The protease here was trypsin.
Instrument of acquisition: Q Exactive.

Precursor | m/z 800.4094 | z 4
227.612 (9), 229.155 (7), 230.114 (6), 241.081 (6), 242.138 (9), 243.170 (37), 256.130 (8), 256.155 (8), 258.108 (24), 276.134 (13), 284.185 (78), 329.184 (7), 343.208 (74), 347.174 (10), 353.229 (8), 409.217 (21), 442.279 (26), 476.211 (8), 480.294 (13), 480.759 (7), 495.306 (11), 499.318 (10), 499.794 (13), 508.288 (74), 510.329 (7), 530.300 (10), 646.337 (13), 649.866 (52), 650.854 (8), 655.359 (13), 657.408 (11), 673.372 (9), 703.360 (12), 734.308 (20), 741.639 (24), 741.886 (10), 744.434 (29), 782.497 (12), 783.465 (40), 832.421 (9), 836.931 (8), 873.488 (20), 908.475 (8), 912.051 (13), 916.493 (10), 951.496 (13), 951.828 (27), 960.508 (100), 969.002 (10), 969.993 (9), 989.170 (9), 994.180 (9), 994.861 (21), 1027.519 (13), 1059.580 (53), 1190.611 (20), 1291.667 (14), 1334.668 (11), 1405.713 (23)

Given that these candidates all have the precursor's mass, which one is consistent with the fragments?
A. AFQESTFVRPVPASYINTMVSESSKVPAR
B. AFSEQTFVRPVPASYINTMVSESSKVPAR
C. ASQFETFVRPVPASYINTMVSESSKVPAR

A

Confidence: 99%
Interpreted peaks: {"343.208": "y3", "442.279": "y4", "657.408": "y6", "744.434": "y7", "873.488": "y8", "960.508": "y9", "480.759": "y9^2", "1059.580": "y10", "530.300": "y10^2", "1190.611": "y11", "1291.667": "y12", "646.337": "y12^2", "1405.713": "y13", "703.360": "y13^2", "969.002": "y18^2", "908.475": "y25^3", "951.496": "y26^3", "994.180": "y27^3", "347.174": "b3", "476.211": "b4", "832.421": "b15-NH3^2", "230.114": "internal QE-CO", "256.130": "internal PAS", "258.108": "internal QE", "276.134": "internal FQ", "329.184": "internal INT", "353.229": "internal VRP", "951.828": "y26^3+i"}